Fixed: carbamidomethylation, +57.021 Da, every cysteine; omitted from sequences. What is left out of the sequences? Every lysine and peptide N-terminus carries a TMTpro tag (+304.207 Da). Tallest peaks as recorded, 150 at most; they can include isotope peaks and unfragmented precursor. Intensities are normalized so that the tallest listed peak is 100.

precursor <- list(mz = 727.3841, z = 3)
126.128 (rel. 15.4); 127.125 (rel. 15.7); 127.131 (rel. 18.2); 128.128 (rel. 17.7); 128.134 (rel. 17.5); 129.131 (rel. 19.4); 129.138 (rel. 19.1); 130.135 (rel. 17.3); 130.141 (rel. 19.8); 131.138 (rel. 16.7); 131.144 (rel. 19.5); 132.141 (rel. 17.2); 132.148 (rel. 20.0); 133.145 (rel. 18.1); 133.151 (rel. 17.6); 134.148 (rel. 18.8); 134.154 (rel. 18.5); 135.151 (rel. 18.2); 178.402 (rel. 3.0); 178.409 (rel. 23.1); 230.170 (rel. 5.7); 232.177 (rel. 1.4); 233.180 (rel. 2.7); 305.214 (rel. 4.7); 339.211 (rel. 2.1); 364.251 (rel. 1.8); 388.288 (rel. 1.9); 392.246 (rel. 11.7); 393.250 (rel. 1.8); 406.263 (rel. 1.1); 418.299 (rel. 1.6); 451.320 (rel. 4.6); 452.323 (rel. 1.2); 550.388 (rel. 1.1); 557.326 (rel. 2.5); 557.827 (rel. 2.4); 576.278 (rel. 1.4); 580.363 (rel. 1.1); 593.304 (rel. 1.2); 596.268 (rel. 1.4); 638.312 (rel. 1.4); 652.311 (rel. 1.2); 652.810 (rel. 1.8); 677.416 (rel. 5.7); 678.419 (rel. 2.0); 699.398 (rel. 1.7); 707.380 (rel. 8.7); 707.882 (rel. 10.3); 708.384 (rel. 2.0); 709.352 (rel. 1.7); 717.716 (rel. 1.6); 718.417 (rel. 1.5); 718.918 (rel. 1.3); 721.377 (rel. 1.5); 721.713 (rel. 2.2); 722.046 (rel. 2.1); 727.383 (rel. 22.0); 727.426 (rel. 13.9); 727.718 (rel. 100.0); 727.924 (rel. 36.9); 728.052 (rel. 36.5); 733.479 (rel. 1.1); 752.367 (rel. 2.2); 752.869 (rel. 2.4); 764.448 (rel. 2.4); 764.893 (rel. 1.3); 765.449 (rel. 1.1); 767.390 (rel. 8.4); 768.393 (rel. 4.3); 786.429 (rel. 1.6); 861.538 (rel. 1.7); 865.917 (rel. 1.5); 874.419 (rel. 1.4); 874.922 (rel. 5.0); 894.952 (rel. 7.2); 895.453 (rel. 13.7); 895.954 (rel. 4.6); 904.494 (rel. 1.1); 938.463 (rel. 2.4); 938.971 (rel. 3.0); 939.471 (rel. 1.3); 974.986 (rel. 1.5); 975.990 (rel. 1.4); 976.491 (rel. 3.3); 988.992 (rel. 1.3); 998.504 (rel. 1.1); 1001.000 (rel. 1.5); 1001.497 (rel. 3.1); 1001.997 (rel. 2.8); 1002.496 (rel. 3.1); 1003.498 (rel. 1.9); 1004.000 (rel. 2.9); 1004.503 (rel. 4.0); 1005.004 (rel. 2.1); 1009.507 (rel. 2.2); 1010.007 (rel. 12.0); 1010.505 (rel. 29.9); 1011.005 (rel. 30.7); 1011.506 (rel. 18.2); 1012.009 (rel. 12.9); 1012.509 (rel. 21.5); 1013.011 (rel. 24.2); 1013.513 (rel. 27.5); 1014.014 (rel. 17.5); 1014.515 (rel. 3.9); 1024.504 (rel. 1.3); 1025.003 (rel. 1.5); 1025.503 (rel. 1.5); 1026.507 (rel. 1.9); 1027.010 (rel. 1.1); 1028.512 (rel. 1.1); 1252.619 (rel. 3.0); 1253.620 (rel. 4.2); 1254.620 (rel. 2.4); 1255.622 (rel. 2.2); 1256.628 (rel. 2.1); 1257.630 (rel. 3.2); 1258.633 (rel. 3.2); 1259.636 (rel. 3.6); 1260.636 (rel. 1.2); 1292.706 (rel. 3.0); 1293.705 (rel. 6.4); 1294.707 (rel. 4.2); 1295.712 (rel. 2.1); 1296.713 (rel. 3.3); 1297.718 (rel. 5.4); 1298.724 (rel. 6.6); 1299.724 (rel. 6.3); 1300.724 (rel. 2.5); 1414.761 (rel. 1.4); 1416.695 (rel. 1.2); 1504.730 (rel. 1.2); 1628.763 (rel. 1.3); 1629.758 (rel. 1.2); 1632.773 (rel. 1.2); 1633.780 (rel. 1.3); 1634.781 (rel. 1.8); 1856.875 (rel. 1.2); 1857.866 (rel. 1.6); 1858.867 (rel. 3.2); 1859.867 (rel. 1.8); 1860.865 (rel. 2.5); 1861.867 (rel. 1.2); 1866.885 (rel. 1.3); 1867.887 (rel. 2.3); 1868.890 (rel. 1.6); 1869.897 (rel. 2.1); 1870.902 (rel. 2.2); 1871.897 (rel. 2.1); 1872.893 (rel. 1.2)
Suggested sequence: unknown

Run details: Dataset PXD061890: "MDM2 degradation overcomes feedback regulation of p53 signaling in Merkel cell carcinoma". The analysed material came from Homo sapiens. The digestion used trypsin. Precursors were fragmented using HCD; instrument: Orbitrap Fusion Lumos.